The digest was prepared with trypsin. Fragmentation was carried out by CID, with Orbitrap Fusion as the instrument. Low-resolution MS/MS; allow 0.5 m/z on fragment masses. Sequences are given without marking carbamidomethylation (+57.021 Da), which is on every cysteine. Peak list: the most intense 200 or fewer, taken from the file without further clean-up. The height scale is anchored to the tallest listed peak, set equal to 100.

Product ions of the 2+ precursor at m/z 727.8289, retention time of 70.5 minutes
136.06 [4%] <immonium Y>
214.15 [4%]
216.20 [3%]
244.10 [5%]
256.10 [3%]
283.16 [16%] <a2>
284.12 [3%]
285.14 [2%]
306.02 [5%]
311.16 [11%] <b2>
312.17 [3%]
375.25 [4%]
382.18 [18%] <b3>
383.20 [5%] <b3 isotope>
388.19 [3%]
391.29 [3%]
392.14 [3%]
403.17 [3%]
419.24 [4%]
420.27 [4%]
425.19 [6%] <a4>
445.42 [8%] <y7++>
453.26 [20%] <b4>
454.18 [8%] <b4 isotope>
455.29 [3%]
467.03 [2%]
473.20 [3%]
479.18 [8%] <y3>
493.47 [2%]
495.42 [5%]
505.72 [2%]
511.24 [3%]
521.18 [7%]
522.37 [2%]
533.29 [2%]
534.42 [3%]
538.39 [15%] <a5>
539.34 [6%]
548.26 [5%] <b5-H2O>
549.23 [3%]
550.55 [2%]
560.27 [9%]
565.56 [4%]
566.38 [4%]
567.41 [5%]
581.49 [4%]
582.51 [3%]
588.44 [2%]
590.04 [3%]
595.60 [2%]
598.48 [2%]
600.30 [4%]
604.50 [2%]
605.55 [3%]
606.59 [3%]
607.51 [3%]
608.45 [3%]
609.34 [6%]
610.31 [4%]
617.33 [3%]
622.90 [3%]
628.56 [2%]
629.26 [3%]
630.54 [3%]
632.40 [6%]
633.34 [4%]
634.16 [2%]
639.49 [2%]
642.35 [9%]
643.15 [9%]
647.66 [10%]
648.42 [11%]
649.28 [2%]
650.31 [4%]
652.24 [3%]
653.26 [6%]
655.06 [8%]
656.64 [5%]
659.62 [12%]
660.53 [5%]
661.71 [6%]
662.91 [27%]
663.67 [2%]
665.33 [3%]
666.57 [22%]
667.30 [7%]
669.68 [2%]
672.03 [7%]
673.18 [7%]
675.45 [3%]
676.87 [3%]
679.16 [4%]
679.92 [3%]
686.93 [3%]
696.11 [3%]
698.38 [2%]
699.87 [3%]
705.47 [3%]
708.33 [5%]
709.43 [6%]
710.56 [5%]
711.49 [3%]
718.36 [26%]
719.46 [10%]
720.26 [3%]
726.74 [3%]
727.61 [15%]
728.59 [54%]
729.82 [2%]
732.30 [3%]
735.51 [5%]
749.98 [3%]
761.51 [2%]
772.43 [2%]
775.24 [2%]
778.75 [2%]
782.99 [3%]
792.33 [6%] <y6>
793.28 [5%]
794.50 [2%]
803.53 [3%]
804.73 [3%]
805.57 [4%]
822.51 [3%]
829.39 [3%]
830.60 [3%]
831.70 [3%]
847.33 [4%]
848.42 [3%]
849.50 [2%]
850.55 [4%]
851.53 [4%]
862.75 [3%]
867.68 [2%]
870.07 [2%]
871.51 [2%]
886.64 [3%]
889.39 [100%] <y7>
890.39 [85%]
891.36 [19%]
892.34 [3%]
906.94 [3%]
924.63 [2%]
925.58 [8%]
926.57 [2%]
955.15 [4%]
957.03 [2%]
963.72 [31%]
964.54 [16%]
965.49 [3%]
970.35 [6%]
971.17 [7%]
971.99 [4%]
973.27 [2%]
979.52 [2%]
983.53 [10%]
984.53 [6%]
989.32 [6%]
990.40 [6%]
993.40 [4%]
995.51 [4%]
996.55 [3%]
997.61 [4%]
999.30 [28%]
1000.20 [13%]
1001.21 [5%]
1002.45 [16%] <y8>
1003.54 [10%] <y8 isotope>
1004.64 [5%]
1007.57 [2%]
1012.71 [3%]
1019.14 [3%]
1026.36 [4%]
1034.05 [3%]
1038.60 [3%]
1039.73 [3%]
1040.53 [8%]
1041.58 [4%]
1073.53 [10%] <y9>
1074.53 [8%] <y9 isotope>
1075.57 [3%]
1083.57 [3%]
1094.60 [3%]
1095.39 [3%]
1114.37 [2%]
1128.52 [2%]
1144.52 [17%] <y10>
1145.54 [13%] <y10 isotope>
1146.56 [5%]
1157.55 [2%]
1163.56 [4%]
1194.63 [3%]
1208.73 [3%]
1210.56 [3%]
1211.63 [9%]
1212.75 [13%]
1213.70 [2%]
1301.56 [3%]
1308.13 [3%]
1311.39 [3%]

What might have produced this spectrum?
FYAALPGQQHCY (99%)